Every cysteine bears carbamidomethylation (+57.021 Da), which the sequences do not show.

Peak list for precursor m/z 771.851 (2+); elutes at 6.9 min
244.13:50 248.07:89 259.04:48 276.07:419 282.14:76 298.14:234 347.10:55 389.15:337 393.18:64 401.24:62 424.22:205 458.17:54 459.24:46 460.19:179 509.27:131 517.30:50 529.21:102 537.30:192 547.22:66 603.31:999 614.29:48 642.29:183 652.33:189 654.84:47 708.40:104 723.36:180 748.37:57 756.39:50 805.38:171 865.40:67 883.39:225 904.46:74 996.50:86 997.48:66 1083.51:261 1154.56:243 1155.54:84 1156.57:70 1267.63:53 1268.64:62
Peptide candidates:
1) DCIASICAN[Deamidated]LYNK, probability 99%
PTMs: deamidation on N9 | Matched intensity: 55% | Cleavages seen: 9 of 12 | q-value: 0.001 | Taxon: Acetivibrio thermocellus | Neutral mass: 1541.687 Da | Stretches of unproven order: D1-C2, Y11-K13
Ions assigned: y2-NH3 at 244.13; a2 at 248.07; b2 at 276.07; int(CAN[Deamidated]) at 347.10; b3 at 389.15; y3 at 424.22; b4 at 460.19; b5-H2O at 529.21; y4 at 537.30; b5 at 547.22; b6-H2O at 642.29; y5 at 652.33; y6 at 723.36; y7 at 883.39; y8 at 996.50; y9 at 1083.51; y10 at 1154.56; y11 at 1267.63; y11 13C at 1268.64

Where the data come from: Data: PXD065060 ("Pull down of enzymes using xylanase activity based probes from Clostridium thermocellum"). The sample was obtained from Acetivibrio thermocellus DSM 2360. Sample details: strain: DSM 2360; material: secretome; medium: MTC medium with cellobiose. Digestion was done with trypsin. The spectra were recorded on timsTOF HT.